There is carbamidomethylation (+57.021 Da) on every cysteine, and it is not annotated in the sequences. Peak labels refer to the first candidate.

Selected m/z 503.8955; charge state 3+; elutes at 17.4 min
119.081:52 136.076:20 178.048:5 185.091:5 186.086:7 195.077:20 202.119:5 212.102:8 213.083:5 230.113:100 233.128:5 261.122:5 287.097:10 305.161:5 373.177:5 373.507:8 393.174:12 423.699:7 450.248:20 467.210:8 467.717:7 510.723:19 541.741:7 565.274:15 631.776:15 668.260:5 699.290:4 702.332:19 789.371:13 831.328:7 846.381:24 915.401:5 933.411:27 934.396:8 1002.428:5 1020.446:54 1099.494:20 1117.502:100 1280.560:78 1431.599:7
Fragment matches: 136.076 Imm-Y; 185.091 internal-PS; 202.119 a2; 212.102 b2-H2O; 213.083 b2-NH3; 230.113 b2; 233.128 internal-YP-CO; 261.122 internal-YP; 305.161 y2-NH3; 393.174 b3; 423.699 y7++; 450.248 y3; 467.210 y8++; 510.723 y9++; 565.274 y4; 631.776 y11-H2O++; 702.332 y5; 789.371 y6; 846.381 y7; 915.401 y8-H2O; 933.411 y8; 1002.428 y9-H2O; 1020.446 y9; 1099.494 y10-H2O; 1117.502 y10; 1280.560 y11
ID: TQYPSSGSHDQFR
Probability correct: 99%
Competing matches: none
Elemental formula: C64H92N20O23; Calculated mass: 1508.6644 Da; Precursor mass error: +0.2 ppm; Bond coverage: 9 of 12; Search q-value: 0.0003; From protein: LIM domain-containing protein A-like isoform X1 (LOC101511316, A0A1S2Z626); Neutral mass: 1508.665 Da

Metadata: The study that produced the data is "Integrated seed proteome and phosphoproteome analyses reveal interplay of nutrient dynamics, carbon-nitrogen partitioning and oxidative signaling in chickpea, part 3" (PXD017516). Origin (species): Cicer arietinum. Digest: trypsin. The measurements were made on TripleTOF 6600.